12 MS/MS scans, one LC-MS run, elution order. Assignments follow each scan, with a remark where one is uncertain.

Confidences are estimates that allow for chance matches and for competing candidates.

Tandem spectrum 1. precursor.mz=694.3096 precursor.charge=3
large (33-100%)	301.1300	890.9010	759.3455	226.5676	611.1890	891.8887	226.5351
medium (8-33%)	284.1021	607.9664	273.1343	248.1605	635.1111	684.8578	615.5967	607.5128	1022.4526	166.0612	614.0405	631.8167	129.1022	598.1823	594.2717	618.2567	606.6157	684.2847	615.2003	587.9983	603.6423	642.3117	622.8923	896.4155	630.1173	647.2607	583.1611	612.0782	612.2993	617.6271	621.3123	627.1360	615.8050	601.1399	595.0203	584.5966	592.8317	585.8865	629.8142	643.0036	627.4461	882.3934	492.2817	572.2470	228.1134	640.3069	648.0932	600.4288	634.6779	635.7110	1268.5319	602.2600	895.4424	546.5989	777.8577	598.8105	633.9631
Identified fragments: 759.3455 -> y6, 896.4155 -> y7, 1268.5319 -> y10, 777.8577 -> y13^2+, 890.9010 -> y15^2+, 594.2717 -> y15^3+, 301.1300 -> b2, 882.3934 -> y15-17^2+, 273.1343 -> a2
ID: YHPETGKDEQHPETC(cam)PR
Reliability: strong
Calculated monoisotopic mass: 2079.9069 Da
Precursor error: +0.1 ppm

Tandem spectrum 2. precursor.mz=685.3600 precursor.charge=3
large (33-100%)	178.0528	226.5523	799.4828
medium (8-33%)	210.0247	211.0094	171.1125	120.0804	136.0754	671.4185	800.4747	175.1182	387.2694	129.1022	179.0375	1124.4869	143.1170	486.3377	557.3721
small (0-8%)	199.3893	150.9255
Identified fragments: 175.1182 -> y1, 387.2694 -> y3, 486.3377 -> y4, 557.3721 -> y5, 671.4185 -> y6, 799.4828 -> y8, 171.1125 -> b2, 1124.4869 -> b11-18, 143.1170 -> a2, 120.0804 -> immonium F
ID: VAEFAEHAAESIGANAVLVR
Reliability: strong
Calculated monoisotopic mass: 2053.0593 Da
Precursor error: -0.5 ppm

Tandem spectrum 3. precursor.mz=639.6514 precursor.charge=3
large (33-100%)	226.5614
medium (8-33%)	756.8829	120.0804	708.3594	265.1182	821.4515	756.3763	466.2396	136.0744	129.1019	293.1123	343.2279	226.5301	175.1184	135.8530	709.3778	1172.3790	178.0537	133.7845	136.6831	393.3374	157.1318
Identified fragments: 175.1184 -> y1, 466.2396 -> y4, 708.3594 -> y6, 821.4515 -> y7, 756.3763 -> y13^2+, 293.1123 -> b2, 265.1182 -> a2, 120.0804 -> immonium F, 136.0744 -> immonium Y, 756.8829 -> y13^2+ isotope
ID: EYIFENGDKIEIFSGR
Reliability: strong
Calculated monoisotopic mass: 1915.9316 Da
Precursor error: +0.4 ppm

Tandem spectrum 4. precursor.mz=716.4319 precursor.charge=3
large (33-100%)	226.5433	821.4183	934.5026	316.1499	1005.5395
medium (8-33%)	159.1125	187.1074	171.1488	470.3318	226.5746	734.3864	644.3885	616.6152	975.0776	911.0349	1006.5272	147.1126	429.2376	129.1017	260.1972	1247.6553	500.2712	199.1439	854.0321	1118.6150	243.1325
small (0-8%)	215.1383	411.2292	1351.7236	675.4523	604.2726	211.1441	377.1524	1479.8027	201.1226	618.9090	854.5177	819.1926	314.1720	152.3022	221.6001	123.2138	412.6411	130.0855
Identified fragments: 147.1126 -> y1, 260.1972 -> y2, 470.3318 -> y4, 618.9090 -> y11^2+, 675.4523 -> y12^2+, 854.0321 -> y15^2+, 911.0349 -> y16^2+, 975.0776 -> y17^2+, 199.1439 -> b2, 129.1017 -> y1-18, 130.0855 -> y1-17, 171.1488 -> a2
ID: VVQNEEVIVIRGEVIPLIK
Reliability: strong
Calculated monoisotopic mass: 2146.2725 Da
Precursor error: +0.6 ppm
Likely also present: SVELAISSMANLAK, charge 2, m/z 717.39; its peaks: 187.1074 -> b2, 316.1499 -> b3, 429.2376 -> b4, 500.2712 -> b5, 734.3864 -> y7, 821.4183 -> y8, 934.5026 -> y9, 1005.5395 -> y10

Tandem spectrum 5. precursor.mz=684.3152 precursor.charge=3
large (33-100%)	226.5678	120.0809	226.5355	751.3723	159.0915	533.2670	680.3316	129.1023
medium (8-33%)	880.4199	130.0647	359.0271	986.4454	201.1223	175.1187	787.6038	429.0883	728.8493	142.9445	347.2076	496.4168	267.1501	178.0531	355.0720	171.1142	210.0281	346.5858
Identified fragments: 175.1187 -> y1, 347.2076 -> y3, 533.2670 -> y5, 680.3316 -> y6, 751.3723 -> y7, 880.4199 -> y8, 267.1501 -> a2, 120.0809 -> immonium F, 159.0915 -> immonium W
ID: FFKDGEFNWEAFGEATR
Reliability: strong
Calculated monoisotopic mass: 2049.9221 Da
Precursor error: +0.8 ppm

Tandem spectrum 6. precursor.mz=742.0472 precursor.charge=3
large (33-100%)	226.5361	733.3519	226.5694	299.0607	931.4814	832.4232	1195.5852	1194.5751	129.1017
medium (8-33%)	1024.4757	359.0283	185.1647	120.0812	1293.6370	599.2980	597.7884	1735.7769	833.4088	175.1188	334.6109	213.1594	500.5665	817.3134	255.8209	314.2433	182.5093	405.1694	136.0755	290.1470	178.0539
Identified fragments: 175.1188 -> y1, 290.1470 -> y2, 405.1694 -> y3, 733.3519 -> y6, 832.4232 -> y7, 931.4814 -> y8, 213.1594 -> b2, 1024.4757 -> b9, 1194.5751 -> b11, 597.7884 -> b11^2+, 1293.6370 -> b12, 185.1647 -> a2, 1195.5852 -> b11 isotope
ID: VLLDAHMDEIGVVVTNIDDR
Reliability: strong
Calculated monoisotopic mass: 2223.1205 Da
Precursor error: -0.3 ppm

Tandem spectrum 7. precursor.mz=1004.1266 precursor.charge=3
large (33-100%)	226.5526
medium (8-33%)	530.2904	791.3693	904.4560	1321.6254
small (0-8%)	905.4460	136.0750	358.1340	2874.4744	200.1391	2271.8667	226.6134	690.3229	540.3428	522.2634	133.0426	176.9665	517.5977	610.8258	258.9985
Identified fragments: 530.2904 -> y5, 690.3229 -> y6, 791.3693 -> y7, 904.4560 -> y8, 1321.6254 -> y12, 358.1340 -> b3, 200.1391 -> y2-18, 133.0426 -> immonium C(cam)
ID: NNESLVIEEEC(cam)VLC(cam)GTC(cam)VLTC(cam)PQSAK
Reliability: weak

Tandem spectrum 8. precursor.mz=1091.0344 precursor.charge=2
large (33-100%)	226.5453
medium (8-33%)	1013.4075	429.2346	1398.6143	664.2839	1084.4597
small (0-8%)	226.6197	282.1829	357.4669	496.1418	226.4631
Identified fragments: 664.2839 -> y5, 1013.4075 -> y8, 1084.4597 -> y9, 1398.6143 -> y12, 429.2346 -> b4, 282.1829 -> b3-18
ID: ISVEIQISNLASFDGNC(cam)WK
Reliability: strong
Calculated monoisotopic mass: 2180.0572 Da
Precursor error: -1.4 ppm

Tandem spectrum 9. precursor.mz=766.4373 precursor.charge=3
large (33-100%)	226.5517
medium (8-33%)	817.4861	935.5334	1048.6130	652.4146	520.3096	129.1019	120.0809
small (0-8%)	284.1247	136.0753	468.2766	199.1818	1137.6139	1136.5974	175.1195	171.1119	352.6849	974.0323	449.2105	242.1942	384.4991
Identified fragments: 520.3096 -> y4, 817.4861 -> y7, 1136.5974 -> y10, 652.4146 -> b6, 935.5334 -> b9, 468.2766 -> b9^2+, 1048.6130 -> b10, 129.1019 -> y1-18, 175.1195 -> b3-18^2+, 242.1942 -> a2, 171.1119 -> int. GL, 284.1247 -> int. PEG, 120.0809 -> immonium F, 136.0753 -> immonium Y
ID: RIPTALPEGLLGFDPSLPLYK
Reliability: strong
Calculated monoisotopic mass: 2296.2831 Da
Precursor error: +3.0 ppm

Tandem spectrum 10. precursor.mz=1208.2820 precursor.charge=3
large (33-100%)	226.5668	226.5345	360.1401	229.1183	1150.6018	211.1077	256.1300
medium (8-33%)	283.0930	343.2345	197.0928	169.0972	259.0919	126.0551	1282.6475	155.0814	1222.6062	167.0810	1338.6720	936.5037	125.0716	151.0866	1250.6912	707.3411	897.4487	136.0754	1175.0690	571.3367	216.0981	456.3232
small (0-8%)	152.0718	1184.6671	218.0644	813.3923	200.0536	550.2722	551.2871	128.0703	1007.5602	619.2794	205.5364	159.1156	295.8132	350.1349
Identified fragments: 343.2345 -> y3, 456.3232 -> y4, 571.3367 -> y5, 936.5037 -> y8, 1007.5602 -> y9, 1175.0690 -> y23^2+, 1338.6720 -> y26^2+, 216.0981 -> b2, 1222.6062 -> y24-18^2+, 136.0754 -> immonium Y
ID: SQGYEGILVITISSAM(ox)SGTFNSATLAAHEVDIPVK
Reliability: weak

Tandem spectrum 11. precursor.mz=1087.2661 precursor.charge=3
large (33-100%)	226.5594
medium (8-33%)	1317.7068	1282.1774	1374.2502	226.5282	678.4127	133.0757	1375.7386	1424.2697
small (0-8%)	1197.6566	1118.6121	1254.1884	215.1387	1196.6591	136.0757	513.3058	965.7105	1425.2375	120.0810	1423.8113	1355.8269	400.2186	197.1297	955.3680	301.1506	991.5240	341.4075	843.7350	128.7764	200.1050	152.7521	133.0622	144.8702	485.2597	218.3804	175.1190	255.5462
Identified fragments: 175.1190 -> y1, 1355.8269 -> y12, 678.4127 -> y12^2+, 1118.6121 -> y19^2+, 1196.6591 -> y21^2+, 1282.1774 -> y23^2+, 1317.7068 -> y24^2+, 1374.2502 -> y25^2+, 215.1387 -> b2, 513.3058 -> b5, 197.1297 -> b2-18, 1375.7386 -> b26-18^2+, 301.1506 -> int. TAQ, 400.2186 -> int. TAQV, 120.0810 -> immonium F, 136.0757 -> immonium Y
ID: ITAQVLAGNGVQVYLFDDIRPTPVLSFAVR
Reliability: strong
Calculated monoisotopic mass: 3258.7765 Da
Precursor error: -0.0 ppm

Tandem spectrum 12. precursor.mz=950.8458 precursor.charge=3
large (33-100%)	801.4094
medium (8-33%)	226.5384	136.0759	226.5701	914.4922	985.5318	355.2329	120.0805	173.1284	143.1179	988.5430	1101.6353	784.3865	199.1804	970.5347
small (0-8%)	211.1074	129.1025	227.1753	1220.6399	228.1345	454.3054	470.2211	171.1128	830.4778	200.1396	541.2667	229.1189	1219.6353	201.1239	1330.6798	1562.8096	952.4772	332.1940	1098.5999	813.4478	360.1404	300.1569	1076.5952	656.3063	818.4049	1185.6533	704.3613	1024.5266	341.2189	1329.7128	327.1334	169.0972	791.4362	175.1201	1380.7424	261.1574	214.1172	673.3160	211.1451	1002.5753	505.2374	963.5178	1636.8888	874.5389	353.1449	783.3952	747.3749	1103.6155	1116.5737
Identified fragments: 261.1574 -> y2, 332.1940 -> y3, 704.3613 -> y7, 801.4094 -> y8, 914.4922 -> y9, 985.5318 -> y10, 1098.5999 -> y11, 1185.6533 -> y12, 1329.7128 -> y14, 227.1753 -> b2, 355.2329 -> b3, 454.3054 -> b4, 830.4778 -> b7, 988.5430 -> b9, 1101.6353 -> b10, 129.1025 -> y1-18, 783.3952 -> y8-18, 784.3865 -> y8-17, 813.4478 -> b7-17, 970.5347 -> b9-18, 199.1804 -> a2, 143.1179 -> int. IG-28, 171.1128 -> int. IG, 173.1284 -> int. SL-28, 200.1396 -> int. QV-28, 201.1239 -> int. SL, 211.1074 -> int. EV-18, 211.1451 -> int. IP, 214.1172 -> int. NV, 228.1345 -> int. QV, 229.1189 -> int. EV, 300.1569 -> int. EVA, 341.2189 -> int. IQV, 505.2374 -> int. QVYN, 136.0759 -> immonium Y
ID: LIQVYNVSAIIGSYGSSLAIPGSEVANK
Reliability: very strong
Calculated monoisotopic mass: 2849.5175 Da
Precursor error: -0.7 ppm

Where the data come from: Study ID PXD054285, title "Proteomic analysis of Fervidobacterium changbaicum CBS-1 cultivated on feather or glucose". Derived from Fervidobacterium changbaicum. The sample: strain: CBS-1; genome: CP026721. The enzyme used for digestion was trypsin. Analysis was carried out on Orbitrap Exploris 480.